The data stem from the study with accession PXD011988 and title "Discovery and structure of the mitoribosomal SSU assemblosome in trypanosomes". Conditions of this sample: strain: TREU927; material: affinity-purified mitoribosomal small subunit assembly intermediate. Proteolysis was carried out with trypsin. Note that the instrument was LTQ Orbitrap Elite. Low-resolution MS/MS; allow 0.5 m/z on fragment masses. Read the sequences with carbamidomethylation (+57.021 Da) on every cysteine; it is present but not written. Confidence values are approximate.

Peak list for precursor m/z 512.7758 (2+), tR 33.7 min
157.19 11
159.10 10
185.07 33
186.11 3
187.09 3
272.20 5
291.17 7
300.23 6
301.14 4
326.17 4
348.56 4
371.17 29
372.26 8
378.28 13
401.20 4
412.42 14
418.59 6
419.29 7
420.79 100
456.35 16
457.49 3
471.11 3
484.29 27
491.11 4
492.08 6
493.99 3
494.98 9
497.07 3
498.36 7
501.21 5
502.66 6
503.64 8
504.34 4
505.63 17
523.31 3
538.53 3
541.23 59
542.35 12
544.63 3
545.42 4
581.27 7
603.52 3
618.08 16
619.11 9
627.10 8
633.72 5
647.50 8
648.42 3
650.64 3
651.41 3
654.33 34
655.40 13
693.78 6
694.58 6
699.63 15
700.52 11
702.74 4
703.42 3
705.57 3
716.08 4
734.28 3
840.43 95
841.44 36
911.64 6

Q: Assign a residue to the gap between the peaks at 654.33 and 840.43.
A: The spacing comes out at 186.10. That corresponds to tryptophan (W), residue mass 186.08.

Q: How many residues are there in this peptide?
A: It has 9 residues.

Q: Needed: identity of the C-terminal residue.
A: Residue: lysine (K).

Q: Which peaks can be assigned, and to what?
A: 291.17: y3 +SGK; 378.28: y4 +S; 541.23: y5 +Y; 654.33: y6 +L; 840.43: y7 +W; 420.79: y7++; 456.35: y8++ +A; 185.07: b2 +LA; 371.17: b3 +W; 484.29: b4 +L; 734.28: b6 +YS; 187.09: y2-NH3; 523.31: y5-H2O; 157.19: a2; 159.10: imm W; 372.26: b3 M+1; 542.35: y5 M+1; 655.40: y6 M+1; 841.44: y7 M+1

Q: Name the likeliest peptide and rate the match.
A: LAWLYSSGK (99%)